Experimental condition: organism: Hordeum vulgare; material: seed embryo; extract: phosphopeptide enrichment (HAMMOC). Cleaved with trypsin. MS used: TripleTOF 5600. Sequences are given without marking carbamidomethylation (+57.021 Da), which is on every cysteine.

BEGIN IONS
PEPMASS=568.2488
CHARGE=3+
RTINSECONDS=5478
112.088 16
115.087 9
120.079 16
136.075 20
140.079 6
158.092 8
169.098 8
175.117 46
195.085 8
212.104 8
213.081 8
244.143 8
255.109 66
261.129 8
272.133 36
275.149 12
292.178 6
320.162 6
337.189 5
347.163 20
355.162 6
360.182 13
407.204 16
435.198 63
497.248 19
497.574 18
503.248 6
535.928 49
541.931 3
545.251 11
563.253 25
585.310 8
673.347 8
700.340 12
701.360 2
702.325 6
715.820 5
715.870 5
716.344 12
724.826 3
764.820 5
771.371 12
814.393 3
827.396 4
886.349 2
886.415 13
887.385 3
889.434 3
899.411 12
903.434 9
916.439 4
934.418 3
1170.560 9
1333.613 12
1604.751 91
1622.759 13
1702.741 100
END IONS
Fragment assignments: 175.117 -> y1, 347.163 -> y3, 272.133 -> b2, 435.198 -> b3, 700.340 -> b6, 771.371 -> b7, 886.415 -> b8, 764.820 -> b13 2+, 158.092 -> y1-NH3, 563.253 -> y5-H3PO4, 360.182 -> y6-H3PO4 2+, 1170.560 -> y11-H3PO4, 1333.613 -> y12-H3PO4, 255.109 -> b2-NH3, 715.820 -> b13-H3PO4 2+, 244.143 -> a2, 407.204 -> a3, 169.098 -> int PA, 355.162 -> int PAAD, 120.079 -> imm F, 136.075 -> imm Y
ID: DRYPPAADRFS[Phospho]GDR
Estimated confidence: near certain, 99%
Formula: C69H104N23O26P
Precursor mass error: -0.9 ppm
Matched intensity: 46%
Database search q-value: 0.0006
Observed mass: 1701.725 Da